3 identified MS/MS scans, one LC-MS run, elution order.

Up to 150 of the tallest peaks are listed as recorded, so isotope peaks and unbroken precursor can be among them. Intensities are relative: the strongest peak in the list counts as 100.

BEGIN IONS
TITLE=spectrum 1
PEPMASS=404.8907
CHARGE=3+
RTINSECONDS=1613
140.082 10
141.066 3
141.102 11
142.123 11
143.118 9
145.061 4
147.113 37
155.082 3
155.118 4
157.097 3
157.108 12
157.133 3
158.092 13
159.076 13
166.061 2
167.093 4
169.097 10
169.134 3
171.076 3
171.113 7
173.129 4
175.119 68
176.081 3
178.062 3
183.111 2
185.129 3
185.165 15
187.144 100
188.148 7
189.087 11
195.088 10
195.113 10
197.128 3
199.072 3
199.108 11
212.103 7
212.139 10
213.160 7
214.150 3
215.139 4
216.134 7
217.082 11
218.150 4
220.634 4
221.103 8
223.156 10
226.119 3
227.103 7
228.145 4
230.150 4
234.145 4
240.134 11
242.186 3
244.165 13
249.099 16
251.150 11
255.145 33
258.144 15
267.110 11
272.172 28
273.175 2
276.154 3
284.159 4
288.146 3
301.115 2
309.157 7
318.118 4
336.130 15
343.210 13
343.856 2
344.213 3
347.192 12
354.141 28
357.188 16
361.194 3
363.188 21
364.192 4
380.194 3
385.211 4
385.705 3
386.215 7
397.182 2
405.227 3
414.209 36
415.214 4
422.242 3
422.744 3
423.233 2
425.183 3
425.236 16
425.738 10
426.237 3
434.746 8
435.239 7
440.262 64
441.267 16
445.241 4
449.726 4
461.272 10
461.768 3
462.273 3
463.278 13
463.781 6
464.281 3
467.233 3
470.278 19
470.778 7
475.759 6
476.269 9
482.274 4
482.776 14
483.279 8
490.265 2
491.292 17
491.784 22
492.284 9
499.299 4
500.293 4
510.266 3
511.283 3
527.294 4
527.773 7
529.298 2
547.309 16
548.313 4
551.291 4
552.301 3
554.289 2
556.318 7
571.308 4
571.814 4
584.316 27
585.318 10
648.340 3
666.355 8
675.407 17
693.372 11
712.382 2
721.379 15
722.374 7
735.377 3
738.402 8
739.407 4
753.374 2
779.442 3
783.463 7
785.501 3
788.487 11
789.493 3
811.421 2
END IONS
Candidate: ASEHLKALSEK [90%]
Peak identities: 141.066 [b2-H2O+], 147.113 [y1+], 159.076 [b2+], 258.144 [y2-H2O+], 276.154 [y2+], 363.188 [y3+], 364.192 [y3+ 13C], 397.182 [a4+], 425.183 [b4+], 463.278 [y8++], 463.781 [y8++ 13C], 464.281 [y8++ 13C2], 476.269 [y4+], 529.298 [y5-H2O+], 547.309 [y5+], 548.313 [y5+ 13C], 571.308 [y10++], 571.814 [y10++ 13C], 648.340 [b6-H2O+], 666.355 [b6+], 675.407 [y6+], 788.487 [y7+], 789.493 [y7+ 13C]

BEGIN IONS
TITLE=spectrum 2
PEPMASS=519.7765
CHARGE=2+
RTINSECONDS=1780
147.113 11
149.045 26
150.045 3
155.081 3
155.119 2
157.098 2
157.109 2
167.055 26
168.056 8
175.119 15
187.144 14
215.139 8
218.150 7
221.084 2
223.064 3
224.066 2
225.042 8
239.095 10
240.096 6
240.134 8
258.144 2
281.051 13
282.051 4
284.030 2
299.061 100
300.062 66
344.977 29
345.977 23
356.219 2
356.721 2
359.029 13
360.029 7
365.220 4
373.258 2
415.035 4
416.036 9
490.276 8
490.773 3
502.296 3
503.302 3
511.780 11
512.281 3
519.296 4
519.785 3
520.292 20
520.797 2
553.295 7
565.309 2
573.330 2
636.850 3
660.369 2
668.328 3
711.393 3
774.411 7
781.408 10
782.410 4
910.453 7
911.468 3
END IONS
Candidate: KEIDSTFAK [90%]
Peak identities: 147.113 [y1+], 218.150 [y2+], 240.134 [b2-H2O+], 258.144 [b2+], 365.220 [y3+], 553.295 [y5+], 668.328 [y6+], 781.408 [y7+], 782.410 [y7+ 13C], 910.453 [y8+]

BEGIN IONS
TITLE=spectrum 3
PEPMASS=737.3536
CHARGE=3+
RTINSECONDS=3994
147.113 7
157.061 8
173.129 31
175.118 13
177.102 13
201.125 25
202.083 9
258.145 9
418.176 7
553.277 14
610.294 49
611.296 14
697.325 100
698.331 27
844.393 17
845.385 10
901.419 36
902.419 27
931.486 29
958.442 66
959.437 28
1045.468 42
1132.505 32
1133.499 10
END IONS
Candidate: ISSSKGSLGGGFSSGGFSGGSFSR [90%]
Peak identities: 173.129 [a2+], 175.118 [y1+], 201.125 [b2+], 202.083 [SGG internal], 258.145 [GSL internal], 553.277 [y5+], 610.294 [y6+], 611.296 [y6+ 13C], 697.325 [y7+], 698.331 [y7+ 13C], 844.393 [y8+], 845.385 [y19-H2O++], 901.419 [y9+], 902.419 [y9+ 13C], 931.486 [b11+], 958.442 [y10+], 959.437 [y10+ 13C], 1045.468 [y11+], 1132.505 [y12+], 1133.499 [y12+ 13C]

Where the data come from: The sample derives from Equus caballus. Peptides were generated by digestion with trypsin. Ions fragmented via HCD.